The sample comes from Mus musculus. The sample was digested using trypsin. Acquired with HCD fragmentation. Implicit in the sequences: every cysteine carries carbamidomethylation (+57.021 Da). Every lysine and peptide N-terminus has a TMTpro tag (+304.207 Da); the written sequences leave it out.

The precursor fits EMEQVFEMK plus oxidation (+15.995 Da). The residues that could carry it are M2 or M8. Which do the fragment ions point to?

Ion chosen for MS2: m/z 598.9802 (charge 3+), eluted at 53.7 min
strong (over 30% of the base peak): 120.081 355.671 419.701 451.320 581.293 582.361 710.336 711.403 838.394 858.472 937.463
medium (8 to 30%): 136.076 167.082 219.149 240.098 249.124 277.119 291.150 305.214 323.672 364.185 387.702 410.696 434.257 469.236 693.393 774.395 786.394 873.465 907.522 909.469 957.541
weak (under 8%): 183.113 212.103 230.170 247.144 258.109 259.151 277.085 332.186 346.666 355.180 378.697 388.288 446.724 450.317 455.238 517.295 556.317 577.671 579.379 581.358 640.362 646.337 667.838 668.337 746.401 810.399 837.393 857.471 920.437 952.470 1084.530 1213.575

When tested against y2 at 582.361, b4 at 838.394 and y4 at 858.472, the placement at M2 holds and the placement at M8 does not. Answer: M2 (EM(+15.99)EQVFEMK).

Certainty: 0.99
Annotated peaks: 120.081 -> F immonium | 219.149 -> VF-CO internal | 240.098 -> EQ-H2O internal | 247.144 -> VF internal | 249.124 -> FE-CO internal | 258.109 -> EQ internal | 277.085 -> M(+15.99)E internal | 277.119 -> FE internal | 305.214 -> whole tag | 434.257 -> b1 | 451.320 -> y1 | 517.295 -> b2-CH4SO | 581.293 -> b2 | 582.361 -> y2 | 646.337 -> b3-CH4SO | 693.393 -> y3-H2O | 710.336 -> b3 | 711.403 -> y3 | 774.395 -> b4-CH4SO | 810.399 -> a4 | 838.394 -> b4 | 858.472 -> y4 | 873.465 -> b5-CH4SO | 909.469 -> a5 | 920.437 -> b5-NH3 | 937.463 -> b5 | 957.541 -> y5 | 1084.530 -> b6 | 1213.575 -> b7